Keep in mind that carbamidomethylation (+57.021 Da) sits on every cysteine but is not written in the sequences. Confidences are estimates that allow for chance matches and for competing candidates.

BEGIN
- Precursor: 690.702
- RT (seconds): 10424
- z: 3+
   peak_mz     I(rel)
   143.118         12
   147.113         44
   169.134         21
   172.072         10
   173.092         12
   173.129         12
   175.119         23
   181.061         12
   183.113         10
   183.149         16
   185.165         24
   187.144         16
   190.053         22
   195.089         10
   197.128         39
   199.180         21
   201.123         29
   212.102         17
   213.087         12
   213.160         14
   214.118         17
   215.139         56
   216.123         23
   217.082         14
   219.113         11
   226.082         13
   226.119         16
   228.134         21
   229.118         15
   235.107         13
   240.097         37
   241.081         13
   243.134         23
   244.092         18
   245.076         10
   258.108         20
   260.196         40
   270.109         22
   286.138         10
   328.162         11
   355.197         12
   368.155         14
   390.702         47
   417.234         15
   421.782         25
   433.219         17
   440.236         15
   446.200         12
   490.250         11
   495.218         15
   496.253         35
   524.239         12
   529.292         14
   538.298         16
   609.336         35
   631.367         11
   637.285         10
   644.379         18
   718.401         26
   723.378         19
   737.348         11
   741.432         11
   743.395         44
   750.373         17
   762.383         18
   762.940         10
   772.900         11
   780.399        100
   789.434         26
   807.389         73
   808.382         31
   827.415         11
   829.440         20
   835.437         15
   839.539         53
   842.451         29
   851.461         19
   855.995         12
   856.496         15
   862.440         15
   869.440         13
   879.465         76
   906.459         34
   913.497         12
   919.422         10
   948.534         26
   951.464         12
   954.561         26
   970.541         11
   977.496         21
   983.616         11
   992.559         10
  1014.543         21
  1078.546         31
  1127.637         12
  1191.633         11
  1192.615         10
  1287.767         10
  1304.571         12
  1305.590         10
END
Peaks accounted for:
147.11	y1
195.09	b2
228.13	internal-AVG
260.20	y2
390.70	b8 2+
440.24	b9 2+
490.25	y4
496.25	b5
538.30	b11-H2O 2+
609.34	b6
637.29	y5
723.38	b7
743.40	y7-CH4SO
750.37	y6
762.38	b8-H2O
780.40	b8
807.39	y7
862.44	b9-NH3
879.47	b9
906.46	y8
913.50	y9-CH4SO
977.50	y9
992.56	b10
1014.54	y10-CH4SO
1078.55	y10
1191.63	y11
Candidates, best first:
#1 HGTTVINGVLTAVGLM(ox)DDLK, very strong
Calculated mass: 2069.0827 Da | Backbone bonds with an ion: 15 of 19 | Protein: Hbae3 protein (hbae3, Q7ZYZ4) | Location: 60-79 | Order not shown by the fragments: H1-G2, T3-V5

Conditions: Sampled organism(s): Danio rerio. The sample: material: whole brain homogenate. Enzyme used for proteolysis: trypsin. Measurements were performed with Q Exactive as the instrument.